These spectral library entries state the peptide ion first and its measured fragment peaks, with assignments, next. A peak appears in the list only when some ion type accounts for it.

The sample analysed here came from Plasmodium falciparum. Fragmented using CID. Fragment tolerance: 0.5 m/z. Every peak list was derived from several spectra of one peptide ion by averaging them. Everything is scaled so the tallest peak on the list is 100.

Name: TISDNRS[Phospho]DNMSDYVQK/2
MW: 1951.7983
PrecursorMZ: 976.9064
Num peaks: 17
537.3 4 y4
719.9 3 y12-H3PO4 2+
768.9 3 y12 2+
821.1 3 y14-H3PO4 2+
870.1 4 y14 2+
871.4 4 b8-H3PO4
928.1 100 prec-H3PO4 2+
1203.5 1 b11-H3PO4
1318.6 2 b12-H3PO4
1319.5 1 b12-H3PO4 iso1
1416.5 3 b12
1417.6 2 b12 iso1
1481.6 1 b13-H3PO4
1580.7 2 b14-H3PO4
1581.7 1 b14-H3PO4 iso1
1678.6 2 b14
1679.8 2 b14 iso1
How sure: confident